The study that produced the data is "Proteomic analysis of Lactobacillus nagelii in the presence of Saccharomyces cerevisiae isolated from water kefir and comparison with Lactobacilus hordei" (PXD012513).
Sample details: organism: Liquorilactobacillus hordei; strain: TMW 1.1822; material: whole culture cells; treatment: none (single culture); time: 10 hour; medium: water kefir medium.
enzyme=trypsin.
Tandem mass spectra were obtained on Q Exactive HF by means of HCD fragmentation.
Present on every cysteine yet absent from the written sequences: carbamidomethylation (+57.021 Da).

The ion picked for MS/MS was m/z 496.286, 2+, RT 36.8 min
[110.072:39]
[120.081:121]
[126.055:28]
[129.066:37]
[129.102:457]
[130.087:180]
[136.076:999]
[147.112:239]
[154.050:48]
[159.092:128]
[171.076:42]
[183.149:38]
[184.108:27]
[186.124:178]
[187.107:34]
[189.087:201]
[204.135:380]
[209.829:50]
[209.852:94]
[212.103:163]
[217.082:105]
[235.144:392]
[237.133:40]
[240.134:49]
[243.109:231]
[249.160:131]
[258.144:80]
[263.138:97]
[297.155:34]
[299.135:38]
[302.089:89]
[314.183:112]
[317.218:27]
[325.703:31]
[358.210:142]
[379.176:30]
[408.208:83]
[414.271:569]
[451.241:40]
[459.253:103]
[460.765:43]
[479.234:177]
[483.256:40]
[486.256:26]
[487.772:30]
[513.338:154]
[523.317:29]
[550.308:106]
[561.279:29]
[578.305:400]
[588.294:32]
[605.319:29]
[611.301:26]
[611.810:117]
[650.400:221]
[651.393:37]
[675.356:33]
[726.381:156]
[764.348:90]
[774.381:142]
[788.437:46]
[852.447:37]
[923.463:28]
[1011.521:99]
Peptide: AGNVHVPIGK
Probability: 80%
Other contenders: AGNVHVPLGK [20%]
Mass alone cannot separate the I and L versions.
Labelled peaks, taking the likeliest candidate:
Imm-H	110.072
b2	129.066
y1-H2O	129.102
y1-NH3	130.087
y1	147.112
y2-H2O	186.124
y2-NH3	187.107
y2	204.135
b3	243.109
y3	317.218
y6^2	325.703
y4	414.271
a5	451.241
y9^2	460.765
b5	479.234
precursor-NH3^2	487.772
y5	513.338
a6	550.308
b6-NH3	561.279
b6	578.305
y6	650.400
b7	675.356
b8	788.437